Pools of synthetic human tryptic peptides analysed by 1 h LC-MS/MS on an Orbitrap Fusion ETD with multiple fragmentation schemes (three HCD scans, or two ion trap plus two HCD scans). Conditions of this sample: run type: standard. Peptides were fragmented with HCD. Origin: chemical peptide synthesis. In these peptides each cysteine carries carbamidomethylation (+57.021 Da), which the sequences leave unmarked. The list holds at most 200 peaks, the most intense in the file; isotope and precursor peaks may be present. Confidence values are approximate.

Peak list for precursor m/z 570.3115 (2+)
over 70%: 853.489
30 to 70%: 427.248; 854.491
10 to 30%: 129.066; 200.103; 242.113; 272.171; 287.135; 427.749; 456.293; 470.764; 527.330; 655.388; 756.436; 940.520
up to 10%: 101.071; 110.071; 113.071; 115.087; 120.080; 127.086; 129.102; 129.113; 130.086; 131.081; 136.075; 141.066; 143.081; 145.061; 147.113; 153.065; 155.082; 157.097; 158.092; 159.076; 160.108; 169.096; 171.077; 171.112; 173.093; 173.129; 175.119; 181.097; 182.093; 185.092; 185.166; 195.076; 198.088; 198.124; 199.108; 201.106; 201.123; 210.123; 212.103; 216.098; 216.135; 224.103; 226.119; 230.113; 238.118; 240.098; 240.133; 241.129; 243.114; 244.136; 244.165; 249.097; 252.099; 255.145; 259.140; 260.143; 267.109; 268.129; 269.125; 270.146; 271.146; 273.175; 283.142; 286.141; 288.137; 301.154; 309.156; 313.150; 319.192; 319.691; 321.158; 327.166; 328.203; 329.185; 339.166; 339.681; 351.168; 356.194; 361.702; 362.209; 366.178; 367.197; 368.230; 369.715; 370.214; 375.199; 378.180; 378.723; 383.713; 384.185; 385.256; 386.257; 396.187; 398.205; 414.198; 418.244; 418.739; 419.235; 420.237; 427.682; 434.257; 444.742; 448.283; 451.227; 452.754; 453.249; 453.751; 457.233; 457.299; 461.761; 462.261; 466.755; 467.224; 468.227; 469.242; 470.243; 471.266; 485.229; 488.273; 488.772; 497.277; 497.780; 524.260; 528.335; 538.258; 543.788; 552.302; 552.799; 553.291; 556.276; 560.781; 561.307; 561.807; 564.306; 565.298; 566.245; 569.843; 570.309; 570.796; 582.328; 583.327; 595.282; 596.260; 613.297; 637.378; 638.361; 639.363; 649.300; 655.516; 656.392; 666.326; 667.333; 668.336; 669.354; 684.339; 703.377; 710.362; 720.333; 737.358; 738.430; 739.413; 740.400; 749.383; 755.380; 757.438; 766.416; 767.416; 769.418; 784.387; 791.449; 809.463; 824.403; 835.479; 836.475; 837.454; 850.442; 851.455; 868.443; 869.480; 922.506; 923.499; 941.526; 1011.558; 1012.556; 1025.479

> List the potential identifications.
#1 GAASPTQAALPR (0.99)

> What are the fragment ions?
{"101.071": "a(2)", "115.087": "internal AA-28", "129.066": "b(2)", "129.113": "imm(R)", "131.081": "internal AS-28", "141.066": "internal AS-18", "143.081": "internal AA", "157.097": "internal SP-28", "158.092": "y(1)-17", "159.076": "internal AS", "171.112": "internal PT-28", "175.119": "y(1)", "181.097": "internal PT-18", "182.093": "b(3)-18", "185.092": "internal SP", "199.108": "internal PT", "200.103": "b(3)", "201.106": "b(3) M+1", "212.103": "internal TQ-18", "230.113": "internal TQ", "255.145": "y(2)-17", "259.140": "a(4)", "260.143": "a(4) M+1", "268.129": "internal SPT-18", "269.125": "b(4)-18", "272.171": "y(2)", "273.175": "y(2) M+1", "286.141": "internal SPT", "287.135": "b(4)", "288.137": "b(4) M+1", "309.156": "internal PTQ-18", "327.166": "internal PTQ", "356.194": "a(5)", "366.178": "b(5)-18", "368.230": "y(3)-17", "369.715": "y(7)-18^2", "370.214": "y(7)-18^2 M+1", "378.723": "y(7)^2", "384.185": "b(5)", "385.256": "y(3)", "386.257": "y(3) M+1", "398.205": "internal PTQA", "414.198": "internal SPTQ", "418.244": "y(8)-18^2", "418.739": "y(8)-17^2", "427.248": "y(8)^2", "427.749": "y(8)^2 M+1", "456.293": "y(4)", "457.299": "y(4) M+1", "461.761": "y(9)-18^2", "462.261": "y(9)-18^2 M+1", "467.224": "b(6)-18", "468.227": "b(6)-18 M+1", "469.242": "internal PTQAA", "470.243": "internal PTQAA M+1", "470.764": "y(9)^2", "471.266": "y(9)^2 M+1", "497.277": "y(10)-18^2", "497.780": "y(10)-18^2 M+1", "527.330": "y(5)", "528.335": "y(5) M+1", "561.307": "precursor-18^2", "561.807": "precursor-18^2 M+1", "570.309": "precursor^2", "582.328": "internal PTQAAL", "583.327": "internal PTQAAL M+1", "595.282": "b(7)-18", "613.297": "b(7)", "638.361": "y(6)-17", "639.363": "y(6)-17 M+1", "655.388": "y(6)", "656.392": "y(6) M+1", "666.326": "b(8)-18", "737.358": "b(9)-18", "738.430": "y(7)-18", "739.413": "y(7)-17", "756.436": "y(7)", "757.438": "y(7) M+1", "835.479": "y(8)-18", "836.475": "y(8)-18 M+1", "850.442": "b(10)-18", "853.489": "y(8)", "854.491": "y(8) M+1", "922.506": "y(9)-18", "940.520": "y(9)", "941.526": "y(9) M+1", "1011.558": "y(10)", "1012.556": "y(10) M+1"}